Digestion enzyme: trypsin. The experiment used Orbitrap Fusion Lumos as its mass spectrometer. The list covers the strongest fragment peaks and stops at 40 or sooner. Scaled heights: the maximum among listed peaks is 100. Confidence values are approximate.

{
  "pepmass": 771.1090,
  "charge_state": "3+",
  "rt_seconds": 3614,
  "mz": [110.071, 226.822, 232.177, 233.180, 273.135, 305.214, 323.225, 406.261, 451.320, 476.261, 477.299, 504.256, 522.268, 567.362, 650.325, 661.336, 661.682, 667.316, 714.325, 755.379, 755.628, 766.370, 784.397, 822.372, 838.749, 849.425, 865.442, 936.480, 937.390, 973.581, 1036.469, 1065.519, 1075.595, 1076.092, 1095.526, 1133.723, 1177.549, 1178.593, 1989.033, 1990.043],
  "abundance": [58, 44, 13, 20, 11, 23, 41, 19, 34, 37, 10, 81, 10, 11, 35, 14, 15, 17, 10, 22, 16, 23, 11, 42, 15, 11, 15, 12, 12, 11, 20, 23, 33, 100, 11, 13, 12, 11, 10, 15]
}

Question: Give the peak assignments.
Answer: y1 451.320; whole tag 305.214; b7 1065.519; b4 766.370; b1 406.261; b5 865.442; y4 1133.723; b6 936.480; y4^2 567.362; b8 1178.593; b2 477.299

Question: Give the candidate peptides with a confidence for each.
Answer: (tmtpro)-TAC(cam)EVAEISYK(tmtpro)K(tmtpro)
Probability correct: 99%

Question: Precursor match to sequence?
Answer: The calculated value is m/z 771.1098, and the resulting error is -1.0 ppm.

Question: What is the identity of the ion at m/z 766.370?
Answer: Identity of m/z 766.370: b4 - the first 4 residues (TACE), charge 1+.